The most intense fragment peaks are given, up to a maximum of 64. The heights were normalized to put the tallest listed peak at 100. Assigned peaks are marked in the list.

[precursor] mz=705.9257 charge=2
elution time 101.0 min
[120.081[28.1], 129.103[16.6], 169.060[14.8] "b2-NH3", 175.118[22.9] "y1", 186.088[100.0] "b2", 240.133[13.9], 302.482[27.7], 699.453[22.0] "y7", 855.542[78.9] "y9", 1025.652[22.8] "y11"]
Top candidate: GQLSAVGVVIGLAAR
Estimated confidence: 0.90
Modified residues: none | Formula: C62H111N19O18 | Theoretical neutral mass: 1409.8354 Da | Matched intensity: 75% | Bond coverage: 5 of 14 | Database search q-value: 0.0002 | Order not shown by the fragments: G1-Q2, L3-S4, A5-V6, G7-V8, V9-A14

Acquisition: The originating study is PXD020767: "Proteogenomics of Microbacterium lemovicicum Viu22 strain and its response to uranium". Sample from Microbacterium sp. LEw-1055. Conditions of this sample: strain: Viu22. Enzyme used for proteolysis: trypsin. Mass spectrometer: Q Exactive HF.